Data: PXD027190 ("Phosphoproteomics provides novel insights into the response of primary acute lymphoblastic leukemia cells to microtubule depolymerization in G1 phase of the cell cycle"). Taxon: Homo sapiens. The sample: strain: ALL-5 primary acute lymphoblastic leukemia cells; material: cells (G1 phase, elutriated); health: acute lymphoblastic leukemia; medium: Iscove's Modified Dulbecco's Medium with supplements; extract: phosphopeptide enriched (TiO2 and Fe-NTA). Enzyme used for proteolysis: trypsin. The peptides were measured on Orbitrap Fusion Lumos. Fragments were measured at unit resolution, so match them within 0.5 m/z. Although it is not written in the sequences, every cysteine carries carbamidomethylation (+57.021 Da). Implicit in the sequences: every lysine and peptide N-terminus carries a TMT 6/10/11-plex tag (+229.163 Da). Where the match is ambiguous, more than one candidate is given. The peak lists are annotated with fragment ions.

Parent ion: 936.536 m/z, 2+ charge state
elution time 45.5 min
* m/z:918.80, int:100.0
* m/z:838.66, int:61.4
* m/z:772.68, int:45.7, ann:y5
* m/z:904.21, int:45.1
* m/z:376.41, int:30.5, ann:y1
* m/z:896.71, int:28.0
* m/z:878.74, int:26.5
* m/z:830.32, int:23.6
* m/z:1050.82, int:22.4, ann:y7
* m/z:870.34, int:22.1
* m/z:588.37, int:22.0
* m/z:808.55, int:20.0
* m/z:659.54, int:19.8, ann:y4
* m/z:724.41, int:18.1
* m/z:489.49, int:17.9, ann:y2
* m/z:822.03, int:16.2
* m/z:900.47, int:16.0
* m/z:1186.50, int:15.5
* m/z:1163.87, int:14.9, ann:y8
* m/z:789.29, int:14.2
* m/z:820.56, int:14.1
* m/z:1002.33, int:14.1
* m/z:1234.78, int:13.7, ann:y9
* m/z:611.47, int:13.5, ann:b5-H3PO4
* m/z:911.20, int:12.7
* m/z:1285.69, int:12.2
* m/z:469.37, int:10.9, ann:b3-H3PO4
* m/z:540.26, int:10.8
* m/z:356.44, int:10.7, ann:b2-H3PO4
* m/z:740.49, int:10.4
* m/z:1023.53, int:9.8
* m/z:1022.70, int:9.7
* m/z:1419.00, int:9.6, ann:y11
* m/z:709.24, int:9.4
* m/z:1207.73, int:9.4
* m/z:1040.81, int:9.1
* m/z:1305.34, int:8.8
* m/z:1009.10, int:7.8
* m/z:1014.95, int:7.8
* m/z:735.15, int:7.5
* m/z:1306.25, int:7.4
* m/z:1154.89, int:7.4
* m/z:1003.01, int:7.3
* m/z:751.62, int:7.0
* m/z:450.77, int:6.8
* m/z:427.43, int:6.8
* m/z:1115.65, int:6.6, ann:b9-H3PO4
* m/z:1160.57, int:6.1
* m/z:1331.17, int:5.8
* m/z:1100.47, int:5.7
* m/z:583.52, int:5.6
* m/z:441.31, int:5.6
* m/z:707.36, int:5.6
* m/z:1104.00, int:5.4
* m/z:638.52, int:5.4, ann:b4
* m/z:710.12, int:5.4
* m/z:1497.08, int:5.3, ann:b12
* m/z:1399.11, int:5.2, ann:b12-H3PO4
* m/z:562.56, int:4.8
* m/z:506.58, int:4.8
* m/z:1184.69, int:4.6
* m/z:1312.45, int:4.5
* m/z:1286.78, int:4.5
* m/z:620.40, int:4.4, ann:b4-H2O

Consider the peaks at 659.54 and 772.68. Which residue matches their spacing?
The separation is 113.14, consistent with leucine or isoleucine (L/I) at residue mass 113.08.

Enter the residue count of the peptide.
13 residues.

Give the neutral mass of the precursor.
1871.057 Da, which is the difference m/z − 1.00728 multiplied by 2.

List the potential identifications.
GS[+79.9663]LAALYDLAVLK
Assignment confidence: 99%
Competing matches: n/a